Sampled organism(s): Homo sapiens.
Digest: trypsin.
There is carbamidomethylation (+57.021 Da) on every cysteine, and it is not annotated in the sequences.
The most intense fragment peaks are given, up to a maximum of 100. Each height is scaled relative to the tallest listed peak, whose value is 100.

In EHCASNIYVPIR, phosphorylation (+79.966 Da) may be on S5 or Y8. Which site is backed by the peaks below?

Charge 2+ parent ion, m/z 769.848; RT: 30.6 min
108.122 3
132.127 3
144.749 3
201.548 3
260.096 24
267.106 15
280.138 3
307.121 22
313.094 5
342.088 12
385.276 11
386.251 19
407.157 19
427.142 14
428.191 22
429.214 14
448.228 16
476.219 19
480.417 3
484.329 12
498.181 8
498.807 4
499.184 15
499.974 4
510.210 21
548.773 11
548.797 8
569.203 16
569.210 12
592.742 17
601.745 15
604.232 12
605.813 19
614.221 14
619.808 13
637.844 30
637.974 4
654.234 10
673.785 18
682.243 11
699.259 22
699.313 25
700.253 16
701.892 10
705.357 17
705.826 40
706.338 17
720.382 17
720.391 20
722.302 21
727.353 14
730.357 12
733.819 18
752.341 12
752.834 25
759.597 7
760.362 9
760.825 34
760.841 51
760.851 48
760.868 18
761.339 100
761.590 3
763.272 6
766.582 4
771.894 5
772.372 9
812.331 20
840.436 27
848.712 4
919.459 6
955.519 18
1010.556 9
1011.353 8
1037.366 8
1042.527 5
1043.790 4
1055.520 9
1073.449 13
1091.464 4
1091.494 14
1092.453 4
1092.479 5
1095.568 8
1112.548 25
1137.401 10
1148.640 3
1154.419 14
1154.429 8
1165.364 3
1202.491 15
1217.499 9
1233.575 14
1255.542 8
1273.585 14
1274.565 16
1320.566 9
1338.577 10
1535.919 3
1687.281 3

Y8, not S5, is consistent with b6 at 699.259, b7 at 812.331 and y6 at 840.436. The modified site is Y8, giving EHCASNIY[Phospho]VPIR.

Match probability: 0.99
Assignments: 484.329 y4; 727.353 y5; 840.436 y6; 1112.548 y9; 267.106 b2; 427.142 b3; 498.181 b4; 699.259 b6; 812.331 b7; 1154.429 b9; 1255.542 y10-NH3; 1037.366 b8-H2O; 1137.401 b9-NH3; 569.210 b9-NH3++; 673.785 b11-H2O++; 760.841 precursor-H2O++; 761.339 precursor-NH3++